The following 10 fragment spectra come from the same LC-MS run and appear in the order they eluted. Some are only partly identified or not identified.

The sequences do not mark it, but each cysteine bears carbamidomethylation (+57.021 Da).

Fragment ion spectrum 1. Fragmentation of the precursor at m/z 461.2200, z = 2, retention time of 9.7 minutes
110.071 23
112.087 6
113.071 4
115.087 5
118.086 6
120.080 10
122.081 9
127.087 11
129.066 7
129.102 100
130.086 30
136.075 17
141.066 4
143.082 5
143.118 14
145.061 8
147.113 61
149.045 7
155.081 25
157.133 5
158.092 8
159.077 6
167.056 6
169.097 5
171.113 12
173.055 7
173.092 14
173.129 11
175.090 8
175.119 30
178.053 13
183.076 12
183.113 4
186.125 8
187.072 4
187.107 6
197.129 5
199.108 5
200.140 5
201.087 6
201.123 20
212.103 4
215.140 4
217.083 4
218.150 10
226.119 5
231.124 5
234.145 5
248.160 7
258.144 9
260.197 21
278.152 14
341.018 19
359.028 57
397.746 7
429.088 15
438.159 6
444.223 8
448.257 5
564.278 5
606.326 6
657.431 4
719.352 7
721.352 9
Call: EADGTAVMK [almost certain]
Order taken from the database: E1-A2, G4-T5, A6-V7
Peaks accounted for:
147.113 y_1 +K
278.152 y_2 +M
448.257 y_4 +AV
606.326 y_6 +GT
721.352 y_7 +D
201.087 b_2 +EA
129.102 y_1-H2O
130.086 y_1-NH3
183.076 b_2-H2O
173.092 a_2

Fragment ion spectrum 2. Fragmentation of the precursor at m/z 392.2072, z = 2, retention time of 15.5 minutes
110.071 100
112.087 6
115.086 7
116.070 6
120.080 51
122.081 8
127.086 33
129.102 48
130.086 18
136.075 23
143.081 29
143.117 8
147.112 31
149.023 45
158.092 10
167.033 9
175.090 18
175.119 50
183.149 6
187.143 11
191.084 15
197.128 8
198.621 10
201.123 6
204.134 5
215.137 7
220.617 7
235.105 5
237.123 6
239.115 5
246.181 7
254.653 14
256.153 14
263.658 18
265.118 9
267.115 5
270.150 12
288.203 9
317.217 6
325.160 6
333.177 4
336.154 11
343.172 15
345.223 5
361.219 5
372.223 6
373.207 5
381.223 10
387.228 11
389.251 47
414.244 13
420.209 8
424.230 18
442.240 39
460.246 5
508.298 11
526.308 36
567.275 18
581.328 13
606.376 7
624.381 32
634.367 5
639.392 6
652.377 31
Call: MATYIGK [highly likely]
Order taken from the database: M1-A2, T3-Y4
Peaks accounted for:
147.112 y_1 +K
204.134 y_2 +G
317.217 y_3 +I
581.328 y_5 +TY
129.102 y_1-H2O
130.086 y_1-NH3
175.090 a_2
136.075 Imm-Y

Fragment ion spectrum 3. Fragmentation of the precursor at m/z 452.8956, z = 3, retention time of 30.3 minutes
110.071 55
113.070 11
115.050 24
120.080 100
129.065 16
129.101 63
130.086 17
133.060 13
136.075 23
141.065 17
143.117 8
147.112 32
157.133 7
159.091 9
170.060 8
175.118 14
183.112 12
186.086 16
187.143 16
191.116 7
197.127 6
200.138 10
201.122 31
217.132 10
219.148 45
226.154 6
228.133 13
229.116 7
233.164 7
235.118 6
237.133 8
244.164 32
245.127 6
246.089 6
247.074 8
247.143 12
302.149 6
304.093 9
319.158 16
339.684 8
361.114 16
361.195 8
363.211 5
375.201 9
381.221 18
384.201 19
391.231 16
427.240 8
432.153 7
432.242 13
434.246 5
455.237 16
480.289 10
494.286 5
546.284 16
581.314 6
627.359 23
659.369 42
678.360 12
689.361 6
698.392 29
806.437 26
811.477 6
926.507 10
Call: GGAGGMDIAFVHPK [almost certain]
Order taken from the database: G4-M6
Peaks accounted for:
147.112 y_1 +K
244.164 y_2 +P
381.221 y_3 +H
191.116 y_3 2+
480.289 y_4 +V
627.359 y_5 +F
698.392 y_6 +A
811.477 y_7 +I
926.507 y_8 +D
115.050 b_2 +GG
186.086 b_3 +A
129.101 y_1-H2O
130.086 y_1-NH3
226.154 y_2-H2O
363.211 y_3-H2O
246.089 int(GGM)
304.093 int(GMD)
361.114 int(GGMD)
384.201 int(FVH)
455.237 int(AFVH)
110.071 Imm-H
120.080 Imm-F

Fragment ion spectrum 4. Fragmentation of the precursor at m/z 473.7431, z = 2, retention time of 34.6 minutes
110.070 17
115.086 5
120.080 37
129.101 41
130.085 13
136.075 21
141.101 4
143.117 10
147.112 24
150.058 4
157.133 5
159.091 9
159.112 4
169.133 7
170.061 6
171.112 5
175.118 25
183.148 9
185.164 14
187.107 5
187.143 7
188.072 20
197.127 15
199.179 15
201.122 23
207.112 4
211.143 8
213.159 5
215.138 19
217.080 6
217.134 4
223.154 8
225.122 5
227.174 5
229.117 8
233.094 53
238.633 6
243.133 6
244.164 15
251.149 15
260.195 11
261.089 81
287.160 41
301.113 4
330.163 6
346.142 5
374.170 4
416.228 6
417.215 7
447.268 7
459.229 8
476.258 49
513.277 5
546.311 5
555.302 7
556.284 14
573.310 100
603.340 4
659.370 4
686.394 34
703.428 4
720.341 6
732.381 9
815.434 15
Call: MELPPGFR [almost certain]
Order taken from the database: P5-F7
Peaks accounted for:
175.118 y_1 +R
476.258 y_4 +PGF
238.633 y_4 2+
573.310 y_5 +P
287.160 y_5 2+
686.394 y_6 +L
815.434 y_7 +E
261.089 b_2 +ME
374.170 b_3 +L
459.229 y_4-NH3
556.284 y_5-NH3
233.094 a_2
183.148 int(LP-CO)
211.143 int(LP)
215.138 int(EL-CO)
225.122 int(EL-H2O)
243.133 int(EL)
120.080 Imm-F

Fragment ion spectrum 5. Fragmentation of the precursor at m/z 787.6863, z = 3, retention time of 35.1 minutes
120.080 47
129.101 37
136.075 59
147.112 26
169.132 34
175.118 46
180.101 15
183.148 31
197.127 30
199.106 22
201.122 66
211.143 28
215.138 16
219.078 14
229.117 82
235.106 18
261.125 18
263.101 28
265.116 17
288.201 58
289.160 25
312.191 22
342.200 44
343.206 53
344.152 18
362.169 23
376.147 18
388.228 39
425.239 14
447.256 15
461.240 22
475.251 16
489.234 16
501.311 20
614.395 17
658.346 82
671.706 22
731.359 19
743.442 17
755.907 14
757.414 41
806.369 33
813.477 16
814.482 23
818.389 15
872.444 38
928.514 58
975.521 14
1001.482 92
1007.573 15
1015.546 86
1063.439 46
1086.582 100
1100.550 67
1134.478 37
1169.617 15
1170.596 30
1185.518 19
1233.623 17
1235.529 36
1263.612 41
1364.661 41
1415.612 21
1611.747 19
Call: FDIDCVPVTESTEDCHIPAR [highly likely]
Order taken from the database: F1-D2, I3-V6, P7-V8, T9-E10, S11-I17, P18-A19
Peaks accounted for:
175.118 y_1 +R
343.206 y_3 +PA
1185.518 y_10
1415.612 y_12 +TE
806.369 y_14 2+ +PV
263.101 b_2 +FD
235.106 a_2
120.080 Imm-F
Likely also present: LPTYVEDVPASDLR [z=2] - b_2 211.143, y_2 288.201, b_3 312.191, b_4 475.251, y_6 658.346, y_7 757.414, b_7 818.389, y_8 872.444, y_9 1001.482, y_10 1100.550, y_11 1263.612, y_12 1364.661

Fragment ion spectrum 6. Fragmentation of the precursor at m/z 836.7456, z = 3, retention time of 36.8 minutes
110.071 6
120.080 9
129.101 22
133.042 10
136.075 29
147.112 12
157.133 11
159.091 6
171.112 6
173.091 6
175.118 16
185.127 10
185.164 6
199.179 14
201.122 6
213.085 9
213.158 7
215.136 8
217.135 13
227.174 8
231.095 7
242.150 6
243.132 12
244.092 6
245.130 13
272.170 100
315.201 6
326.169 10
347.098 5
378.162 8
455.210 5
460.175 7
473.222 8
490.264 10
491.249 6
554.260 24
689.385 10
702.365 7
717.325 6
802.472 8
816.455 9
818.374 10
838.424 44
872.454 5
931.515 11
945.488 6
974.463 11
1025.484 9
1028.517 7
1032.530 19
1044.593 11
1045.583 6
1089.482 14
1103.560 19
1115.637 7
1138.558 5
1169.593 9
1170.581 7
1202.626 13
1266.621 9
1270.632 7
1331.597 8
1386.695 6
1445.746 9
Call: IACDLVDEGHKTPAEAVAMIDPR [highly likely]
Order taken from the database: I1-A2, C3-D4, L5-K11, P13-E15, A16-V17, A18-D21
Peaks accounted for:
175.118 y_1 +R
272.170 y_2 +P
702.365 y_6
872.454 y_8 +AV
1169.593 y_11 +PAE
1270.632 y_12 +T
185.127 b_2 +IA
460.175 b_4 +CD
157.133 a_2
242.150 int(AVA)
326.169 int(IDP)
347.098 int(ACD)
110.071 Imm-H
133.042 Imm-C(cam)
Likely also present: LIDQSALEIVDTAKR [z=2] - b_2 227.174, y_6 689.385, y_7 802.472, y_8 931.515, y_9 1044.593, y_10 1115.637, y_13 1445.746

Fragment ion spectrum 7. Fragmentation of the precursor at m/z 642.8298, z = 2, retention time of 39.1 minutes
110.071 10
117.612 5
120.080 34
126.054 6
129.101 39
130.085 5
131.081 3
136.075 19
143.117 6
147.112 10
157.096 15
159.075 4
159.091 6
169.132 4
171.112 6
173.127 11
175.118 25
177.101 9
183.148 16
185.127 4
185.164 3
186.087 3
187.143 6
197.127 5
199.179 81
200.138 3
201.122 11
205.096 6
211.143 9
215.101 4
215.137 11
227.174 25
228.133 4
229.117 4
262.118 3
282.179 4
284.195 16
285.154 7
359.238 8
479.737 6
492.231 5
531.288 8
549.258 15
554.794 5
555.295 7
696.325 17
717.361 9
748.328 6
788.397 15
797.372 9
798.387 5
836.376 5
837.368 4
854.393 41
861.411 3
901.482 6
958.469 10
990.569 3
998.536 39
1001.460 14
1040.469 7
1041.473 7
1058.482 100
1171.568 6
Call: LIGFGTFGTSER [almost certain]
Order taken from the database: G8-E11
Peaks accounted for:
175.118 y_1 +R
549.258 y_5
696.325 y_6 +F
797.372 y_7 +T
854.393 y_8 +G
1001.460 y_9 +F
1058.482 y_10 +G
1171.568 y_11 +I
227.174 b_2 +LI
284.195 b_3 +G
836.376 y_8-H2O
837.368 y_8-NH3
492.231 y_9-H2O 2+
1040.469 y_10-H2O
199.179 a_2
131.081 int(GT-CO)
143.117 int(IG-CO)
159.075 int(GT)
171.112 int(IG)
177.101 int(GF-CO)
205.096 int(GF)
262.118 int(GFG)
120.080 Imm-F
1041.473 y_10-H2O M+1

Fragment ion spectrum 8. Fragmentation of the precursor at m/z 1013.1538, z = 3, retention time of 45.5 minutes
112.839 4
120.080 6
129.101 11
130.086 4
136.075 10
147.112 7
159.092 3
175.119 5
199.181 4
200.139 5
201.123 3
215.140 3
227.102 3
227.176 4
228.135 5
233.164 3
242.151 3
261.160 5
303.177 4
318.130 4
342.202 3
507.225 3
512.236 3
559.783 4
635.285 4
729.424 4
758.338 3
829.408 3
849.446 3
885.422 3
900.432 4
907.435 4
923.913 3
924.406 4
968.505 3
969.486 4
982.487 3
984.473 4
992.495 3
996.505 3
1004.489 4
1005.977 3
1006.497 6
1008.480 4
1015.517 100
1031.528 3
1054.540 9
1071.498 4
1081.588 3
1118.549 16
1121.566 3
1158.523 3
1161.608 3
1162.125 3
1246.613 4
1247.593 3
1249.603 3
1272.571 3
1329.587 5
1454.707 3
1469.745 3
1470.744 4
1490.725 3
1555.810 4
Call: TTDVTGTIELPEGVEM(+15.99)VMPGDNIQM(+15.99)TVK [about even]; or TTDVTGTIELPEGVEMVM(+15.99)PGDNIQM(+15.99)TVK [less likely]
Too few site-determining ions to place the modification firmly.
Peaks accounted for, taking the likeliest candidate:
147.112 y_1 +K
849.446 y_7
1118.549 y_10 +PGD
559.783 y_10 2+
1249.603 y_11 +M
318.130 b_3 +TTD
1031.528 b_10
129.101 y_1-H2O
130.086 y_1-NH3
1004.489 y_9-NH3
900.432 b_9-H2O

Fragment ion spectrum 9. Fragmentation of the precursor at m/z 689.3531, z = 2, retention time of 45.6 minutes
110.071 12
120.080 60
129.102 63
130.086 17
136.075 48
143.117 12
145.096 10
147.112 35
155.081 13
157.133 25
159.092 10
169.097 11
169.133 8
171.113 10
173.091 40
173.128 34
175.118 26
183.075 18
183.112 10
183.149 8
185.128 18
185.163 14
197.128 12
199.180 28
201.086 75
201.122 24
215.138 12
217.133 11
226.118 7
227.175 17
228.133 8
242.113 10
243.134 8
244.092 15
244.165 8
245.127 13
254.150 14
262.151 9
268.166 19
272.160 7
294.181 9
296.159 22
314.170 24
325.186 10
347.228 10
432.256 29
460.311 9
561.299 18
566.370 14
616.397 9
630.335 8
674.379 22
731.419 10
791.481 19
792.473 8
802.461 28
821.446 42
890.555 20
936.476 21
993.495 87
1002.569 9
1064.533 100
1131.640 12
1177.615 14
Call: EAIAGDFLEGLSR [almost certain]
Order taken from the database: E1-A2, G10-L11
Peaks accounted for:
175.118 y_1 +R
262.151 y_2 +S
432.256 y_4 +GL
561.299 y_5 +E
674.379 y_6 +L
821.446 y_7 +F
936.476 y_8 +D
993.495 y_9 +G
1064.533 y_10 +A
1177.615 y_11 +I
201.086 b_2 +EA
314.170 b_3 +I
245.127 y_2-NH3
183.075 b_2-H2O
296.159 b_3-H2O
173.091 a_2
143.117 int(GL-CO)
157.133 int(AI-CO)
171.113 int(GL)
173.128 int(LS-CO)
183.112 int(LS-H2O)
185.128 int(AI)
201.122 int(LS)
215.138 int(LE-CO)
243.134 int(LE)
244.092 int(AGD)
120.080 Imm-F

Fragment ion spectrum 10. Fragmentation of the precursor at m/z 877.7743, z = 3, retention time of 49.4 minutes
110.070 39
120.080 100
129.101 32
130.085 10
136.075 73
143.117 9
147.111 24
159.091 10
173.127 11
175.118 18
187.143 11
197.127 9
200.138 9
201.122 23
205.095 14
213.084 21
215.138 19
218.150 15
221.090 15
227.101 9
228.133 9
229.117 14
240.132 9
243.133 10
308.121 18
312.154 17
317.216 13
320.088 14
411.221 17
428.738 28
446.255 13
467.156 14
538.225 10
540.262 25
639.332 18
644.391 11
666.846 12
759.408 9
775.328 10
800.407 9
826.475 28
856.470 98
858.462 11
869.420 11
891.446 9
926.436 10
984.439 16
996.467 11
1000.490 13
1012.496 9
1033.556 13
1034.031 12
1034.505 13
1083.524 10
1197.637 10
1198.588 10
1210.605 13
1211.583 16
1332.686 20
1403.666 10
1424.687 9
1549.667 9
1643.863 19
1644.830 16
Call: FGM(+15.99)DVTLAHPEGYDLIPDVVEVAK [highly likely]
Order taken from the database: F1-G2, M3-D4, V5-D14
Peaks accounted for:
147.111 y_1 +K
218.150 y_2 +A
317.216 y_3 +V
446.255 y_4 +E
644.391 y_6 +VV
759.408 y_7 +D
856.470 y_8 +P
428.738 y_8 2+
205.095 b_2 +FG
467.156 b_4 +M(+15.99)D
1549.667 b_14
775.328 b_14 2+
129.101 y_1-H2O
130.085 y_1-NH3
200.138 y_2-H2O
201.122 y_2-NH3
187.143 int(TL-CO)
197.127 int(TL-H2O)
213.084 int(PD)
215.138 int(TL)
221.090 int(GY)
227.101 int(PE)
229.117 int(DL)
312.154 int(PDV)
320.088 int(GM(+15.99)D)
411.221 int(PDVV)
540.262 int(PDVVE)
639.332 int(PDVVEV)
110.070 Imm-H
120.080 Imm-F
136.075 Imm-Y

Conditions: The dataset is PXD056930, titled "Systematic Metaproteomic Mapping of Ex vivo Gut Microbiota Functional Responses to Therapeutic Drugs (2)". The study tests how 312 therapeutic compounds affect the metaproteomes of six ex vivo cultured human gut microbiota, looking at functional redundancy and antimicrobial resistance proteins. This deposit holds two label-free runs from the drug-screen plates. Sample details: organism: human gut metagenome; material: feces (ex vivo cultured gut microbiota). Protease used: trypsin. Mass spectrometer: Orbitrap Exploris 480. Fragmentation method: HCD.